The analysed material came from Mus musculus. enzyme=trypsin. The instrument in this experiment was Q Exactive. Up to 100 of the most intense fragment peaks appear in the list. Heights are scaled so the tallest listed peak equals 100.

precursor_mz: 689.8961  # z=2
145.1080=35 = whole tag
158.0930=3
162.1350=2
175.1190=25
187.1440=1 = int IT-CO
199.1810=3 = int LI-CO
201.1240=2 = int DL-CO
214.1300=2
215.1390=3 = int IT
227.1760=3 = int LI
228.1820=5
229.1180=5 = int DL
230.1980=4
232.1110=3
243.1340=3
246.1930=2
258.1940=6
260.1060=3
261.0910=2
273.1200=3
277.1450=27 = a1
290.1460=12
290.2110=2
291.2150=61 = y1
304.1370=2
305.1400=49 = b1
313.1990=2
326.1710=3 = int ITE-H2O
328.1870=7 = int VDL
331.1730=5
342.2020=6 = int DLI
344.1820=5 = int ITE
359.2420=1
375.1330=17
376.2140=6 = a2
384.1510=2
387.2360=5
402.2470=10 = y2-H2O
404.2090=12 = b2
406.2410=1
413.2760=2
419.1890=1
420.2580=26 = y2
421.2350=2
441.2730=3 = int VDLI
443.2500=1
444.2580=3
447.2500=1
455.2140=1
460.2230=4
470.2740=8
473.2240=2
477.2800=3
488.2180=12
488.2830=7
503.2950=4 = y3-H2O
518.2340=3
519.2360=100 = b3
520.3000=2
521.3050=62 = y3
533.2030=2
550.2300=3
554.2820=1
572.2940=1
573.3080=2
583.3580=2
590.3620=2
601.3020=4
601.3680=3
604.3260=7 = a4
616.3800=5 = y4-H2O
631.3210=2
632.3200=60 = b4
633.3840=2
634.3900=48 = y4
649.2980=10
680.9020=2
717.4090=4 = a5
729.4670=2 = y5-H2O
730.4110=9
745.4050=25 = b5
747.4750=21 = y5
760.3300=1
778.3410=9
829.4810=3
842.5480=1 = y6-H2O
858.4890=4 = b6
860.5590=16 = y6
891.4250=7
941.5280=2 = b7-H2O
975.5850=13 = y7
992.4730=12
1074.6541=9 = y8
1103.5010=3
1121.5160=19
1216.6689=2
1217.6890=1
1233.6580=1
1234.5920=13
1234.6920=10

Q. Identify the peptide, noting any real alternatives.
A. (itraq4)-C(cam)VDLIITEK(itraq4), 99%

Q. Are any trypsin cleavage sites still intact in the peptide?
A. There are none.